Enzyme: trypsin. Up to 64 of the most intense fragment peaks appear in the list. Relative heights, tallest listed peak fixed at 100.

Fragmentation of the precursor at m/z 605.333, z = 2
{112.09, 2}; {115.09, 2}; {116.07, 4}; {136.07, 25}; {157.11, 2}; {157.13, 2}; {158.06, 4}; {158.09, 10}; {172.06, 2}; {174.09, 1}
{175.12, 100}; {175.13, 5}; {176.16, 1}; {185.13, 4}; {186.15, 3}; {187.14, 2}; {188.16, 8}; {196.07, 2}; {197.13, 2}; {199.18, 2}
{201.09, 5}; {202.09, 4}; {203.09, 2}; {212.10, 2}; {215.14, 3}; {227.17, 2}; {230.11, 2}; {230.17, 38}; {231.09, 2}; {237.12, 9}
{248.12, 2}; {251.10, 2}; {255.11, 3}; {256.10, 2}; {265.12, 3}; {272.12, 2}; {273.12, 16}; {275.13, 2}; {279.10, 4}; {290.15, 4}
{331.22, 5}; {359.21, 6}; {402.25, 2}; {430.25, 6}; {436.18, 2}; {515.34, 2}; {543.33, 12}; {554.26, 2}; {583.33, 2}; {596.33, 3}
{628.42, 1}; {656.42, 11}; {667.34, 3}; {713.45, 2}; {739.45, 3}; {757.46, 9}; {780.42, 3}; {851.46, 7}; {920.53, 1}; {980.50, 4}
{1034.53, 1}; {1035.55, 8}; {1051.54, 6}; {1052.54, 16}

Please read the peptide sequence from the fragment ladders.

The precursor is at m/z 605.333, its charge is 2+, and its neutral mass is 1208.651 Da.

The y-ion series, read from the C-terminus, with a start of 19.018 (water plus a proton):
y1 175.12: +156.10 = R
y2 290.15: +115.03 = D
y4 554.26: +264.11 = a gap that fits T + Y (order open)
y5 667.34: +113.08 = L/I
y6 780.42: +113.08 = L/I
y7 851.46: +71.04 = A
Between the last y ion and the whole peptide (MH+): 358.20 = E with the terminal +229.16

b-ion ladder, read starting at the N-terminus, from a single proton (1.007):
b1 359.21: +358.20 = E with the terminal +229.16
b2 430.25: +71.04 = A
b3 543.33: +113.08 = L/I
b4 656.42: +113.09 = L/I
b5 757.46: +101.04 = T
b6 920.53: +163.07 = Y
b7 1035.55: +115.02 = D
From the last b ion to the whole peptide (MH+ - H2O): 156.10 = R

For the matched peptide, (tmt)-EALLTYDR, the calculated mass is 1208.660 Da. Telling L from I takes more than these masses.

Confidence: firm, 99%
Peaks accounted for:
  175.12 y(1)
  230.17 whole tag
  136.07 Y immonium
  273.12 y(2)-NH3
  543.33 b(3)
  656.42 b(4)
  158.09 y(1)-NH3
  237.12 internal TY-CO
  757.46 b(5)
  1035.55 b(7)
  851.46 y(7)
  430.25 b(2)
  359.21 b(1)
  331.22 a(1)
  185.13 internal AL
  290.15 y(2)
  279.10 internal YD
  215.14 internal LT
  739.45 b(5)-H2O
  596.33 parent-H2O 2+
  780.42 y(6)
  667.34 y(5)
  265.12 internal TY
  251.10 internal YD-CO
  436.18 y(3)-NH3
  554.26 y(4)
  157.13 internal AL-CO
  515.34 a(3)
  199.18 internal LL-CO
  227.17 internal LL
  402.25 a(2)
  112.09 R-NH3 immonium
  187.14 internal LT-CO
  157.11 y(1)-H2O
  197.13 internal LT-H2O
  920.53 b(6)
  628.42 a(4)